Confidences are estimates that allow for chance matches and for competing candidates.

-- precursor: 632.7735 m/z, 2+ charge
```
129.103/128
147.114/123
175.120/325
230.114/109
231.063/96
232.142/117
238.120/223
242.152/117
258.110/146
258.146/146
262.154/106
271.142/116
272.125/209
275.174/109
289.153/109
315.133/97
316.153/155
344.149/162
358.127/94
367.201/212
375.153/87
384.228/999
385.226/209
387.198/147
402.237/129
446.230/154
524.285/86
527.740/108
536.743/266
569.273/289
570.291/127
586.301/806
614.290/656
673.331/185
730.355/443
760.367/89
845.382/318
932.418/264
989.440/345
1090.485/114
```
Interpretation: SSTGSDGSPEQGR
Reliability: confident
Molecular formula: C47H77N17O24 | Calculated mass: 1263.5327 Da | Matched intensity: 43% | Bonds covered: 9 of 12 | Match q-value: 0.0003 | Measured neutral mass: 1263.532 Da
What each peak is:
175.120 y1
232.142 y2
586.301 y5
673.331 y6
730.355 y7
845.382 y8
932.418 y9
989.440 y10
1090.485 y11
569.273 y5-NH3
536.743 y11-H2O++
258.110 b3-H2O
315.133 b4-H2O

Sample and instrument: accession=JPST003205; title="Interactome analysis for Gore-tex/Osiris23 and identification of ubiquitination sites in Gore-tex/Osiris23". The sample was taken from Drosophila melanogaster. Conditions of this sample: strain: Schneider 2 (S2) cells; material: cultured cells; medium: Sf-900II serum-free medium. The peptides result from digestion with trypsin.